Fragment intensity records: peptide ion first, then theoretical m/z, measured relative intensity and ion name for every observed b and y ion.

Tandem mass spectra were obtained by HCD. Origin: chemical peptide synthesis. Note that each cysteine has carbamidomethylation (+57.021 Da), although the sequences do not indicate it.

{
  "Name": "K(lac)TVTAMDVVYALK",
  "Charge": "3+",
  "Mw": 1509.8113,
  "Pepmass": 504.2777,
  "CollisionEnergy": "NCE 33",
  "mass": [147.113, 201.123, 260.197, 297.186, 302.171, 331.234, 401.239, 494.297, 502.287, 573.324, 593.366, 692.434, 704.365, 807.461, 819.392, 938.502],
  "rel": [480, 207, 558, 39, 379, 417, 329, 999, 163, 352, 953, 358, 60, 623, 301, 50],
  "ion": ["y1", "b3 2+", "y2", "y5 2+", "b2", "y3", "b3", "y4", "b4", "b5", "y5", "y6", "b6", "y7", "b7", "y8"]
}

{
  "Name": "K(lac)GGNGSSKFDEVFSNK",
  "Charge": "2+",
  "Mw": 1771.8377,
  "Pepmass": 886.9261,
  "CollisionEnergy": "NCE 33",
  "mass": [147.113, 258.145, 261.156, 315.166, 348.188, 468.233, 594.325, 600.798, 723.367, 838.394, 1200.589, 1278.596],
  "rel": [999, 269, 195, 216, 174, 647, 121, 149, 118, 166, 328, 190],
  "ion": ["y1", "b2", "y2", "b3", "y3", "b9 2+", "y5", "y10 2+", "y6", "y7", "y10", "b12"]
}

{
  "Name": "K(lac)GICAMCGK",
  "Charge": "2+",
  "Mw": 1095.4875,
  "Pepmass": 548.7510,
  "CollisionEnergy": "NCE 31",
  "mass": [147.113, 204.134, 258.145, 364.165, 367.172, 371.229, 448.693, 531.260],
  "rel": [462, 552, 999, 59, 80, 653, 51, 12],
  "ion": ["y1", "y2", "b2", "y3", "b6 2+", "b3", "y8 2+", "b4"]
}

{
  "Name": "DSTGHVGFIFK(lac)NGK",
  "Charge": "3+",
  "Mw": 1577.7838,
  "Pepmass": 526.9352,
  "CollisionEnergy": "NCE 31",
  "mass": [147.113, 203.066, 259.650, 299.135, 318.177, 327.646, 333.184, 389.727, 498.194, 518.293, 531.256, 597.263, 609.835, 638.346, 654.284, 665.362, 688.870, 732.386, 778.446, 801.353, 914.437, 925.514, 982.536, 1061.505, 1081.604],
  "rel": [759, 152, 38, 37, 506, 11, 252, 94, 119, 969, 32, 87, 44, 76, 220, 999, 167, 73, 221, 410, 51, 35, 146, 16, 83],
  "ion": ["y1", "b2", "y4 2+", "b6 2+", "y3", "b7 2+", "y5 2+", "y6 2+", "b5", "y4", "b10 2+", "b6", "y10 2+", "y11 2+", "b7", "y5", "y12 2+", "y13 2+", "y6", "b8", "b9", "y7", "y8", "b10", "y9"]
}

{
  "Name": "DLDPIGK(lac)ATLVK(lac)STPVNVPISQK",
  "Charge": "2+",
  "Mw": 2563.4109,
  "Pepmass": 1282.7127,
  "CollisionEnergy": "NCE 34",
  "mass": [147.113, 229.118, 275.171, 344.145, 362.203, 441.198, 475.287, 554.282, 572.340, 611.304, 671.409, 785.452, 811.420, 882.457, 981.573, 983.504, 1082.620, 1096.589, 1169.652, 1195.657, 1369.769, 1395.773, 1468.837, 1581.921, 1682.969, 1754.006],
  "rel": [35, 34, 34, 62, 195, 58, 24, 35, 999, 35, 108, 113, 192, 106, 306, 59, 93, 57, 137, 43, 182, 18, 92, 41, 32, 54],
  "ion": ["y1", "b2", "y2", "b3", "y3", "b4", "y4", "b5", "y5", "b6", "y6", "y7", "b7", "b8", "y9", "b9", "y10", "b10", "y11", "b11", "y12", "b12", "y13", "y14", "y15", "y16"]
}

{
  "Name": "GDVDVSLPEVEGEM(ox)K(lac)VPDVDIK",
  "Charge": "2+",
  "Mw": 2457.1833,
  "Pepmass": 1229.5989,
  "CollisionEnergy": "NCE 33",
  "mass": [147.113, 260.197, 375.224, 387.151, 686.372, 785.440, 1772.862],
  "rel": [130, 215, 130, 359, 999, 127, 170],
  "ion": ["y1", "y2", "y3", "b4", "y6", "y7", "y15"]
}

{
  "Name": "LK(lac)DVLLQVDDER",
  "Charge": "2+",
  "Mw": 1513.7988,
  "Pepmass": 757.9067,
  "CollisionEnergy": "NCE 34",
  "mass": [175.119, 304.162, 314.207, 419.188, 429.234, 528.303, 534.215, 633.284, 641.387, 754.471, 761.342, 874.427, 987.511, 1086.579, 1201.606, 1401.722],
  "rel": [152, 559, 352, 188, 659, 171, 124, 155, 55, 14, 384, 652, 634, 300, 999, 45],
  "ion": ["y1", "y2", "b2", "y3", "b3", "b4", "y4", "y5", "b5", "b6", "y6", "y7", "y8", "y9", "y10", "y11"]
}